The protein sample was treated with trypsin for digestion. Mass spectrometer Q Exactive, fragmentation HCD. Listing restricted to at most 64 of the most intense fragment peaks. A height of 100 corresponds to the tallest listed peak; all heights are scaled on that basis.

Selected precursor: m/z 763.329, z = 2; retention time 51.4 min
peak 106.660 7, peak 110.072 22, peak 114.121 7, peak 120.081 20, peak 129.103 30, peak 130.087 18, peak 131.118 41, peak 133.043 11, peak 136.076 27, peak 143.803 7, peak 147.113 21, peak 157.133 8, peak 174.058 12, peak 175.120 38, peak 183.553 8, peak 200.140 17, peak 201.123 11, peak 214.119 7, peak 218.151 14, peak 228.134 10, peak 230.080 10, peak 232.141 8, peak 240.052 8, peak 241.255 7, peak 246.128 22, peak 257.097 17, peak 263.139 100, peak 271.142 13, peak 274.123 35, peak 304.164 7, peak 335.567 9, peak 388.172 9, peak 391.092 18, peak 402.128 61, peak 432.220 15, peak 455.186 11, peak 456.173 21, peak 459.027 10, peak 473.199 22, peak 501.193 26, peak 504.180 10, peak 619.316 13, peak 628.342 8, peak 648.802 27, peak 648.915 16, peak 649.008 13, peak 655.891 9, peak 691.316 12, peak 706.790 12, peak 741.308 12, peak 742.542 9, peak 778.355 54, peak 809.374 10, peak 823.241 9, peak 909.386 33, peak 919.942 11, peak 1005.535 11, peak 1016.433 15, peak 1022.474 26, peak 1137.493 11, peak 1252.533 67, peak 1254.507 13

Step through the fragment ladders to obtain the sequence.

The precursor ion (m/z 763.329, charge 2+) has a neutral mass of 1524.643 Da.

y ions in order from the C-terminus, measured from water plus a proton (19.018):
y1 175.120: +156.102 = R
y2 304.164: +129.044 = E
y3 432.220: +128.056 = Q
y5 691.316: +259.096 = perhaps C(+57.02) + V, or M + Q (order unknown)
y6 778.355: +87.039 = S
y7 909.386: +131.031 = M
y8 1022.474: +113.088 = L/I
y9 1137.493: +115.019 = D
y10 1252.533: +115.040 = maybe D
From the final y ion to the whole peptide (MH+): 273.12 = perhaps C(+57.02) + L/I, or S + W (order unknown)

b series (read from the N-terminus; start 1.007, a proton):
b2 274.123: +273.116 = perhaps C(+57.02) + L/I, or S + W (order unknown)
b4 504.180: +230.057 = maybe D + D

These singly charged ions give only part of the sequence: [gap 273.116][gap 115.040]DLMS[gap 259.096]QER. L is written for L/I.

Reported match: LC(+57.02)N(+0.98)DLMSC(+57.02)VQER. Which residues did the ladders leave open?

273.116 Da is LC(+57.02), whose residues add up to 273.115.
115.040 Da is N(+0.98), whose residues add up to 115.027.
259.096 Da is C(+57.02)V, whose residues add up to 259.099.
The whole peptide comes to 1524.637 Da, against 1524.643 measured.

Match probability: 98%
Peak annotations: 133.043 is Imm-C(cam), 175.120 is y1, 246.128 is a2, 274.123 is b2, 304.164 is y2, 391.092 is int C(+57.02)N(+0.98)D, 432.220 is y3, 504.180 is b4, 691.316 is y5, 706.790 is y11^2, 778.355 is y6, 909.386 is y7, 1022.474 is y8, 1137.493 is y9, 1252.533 is y10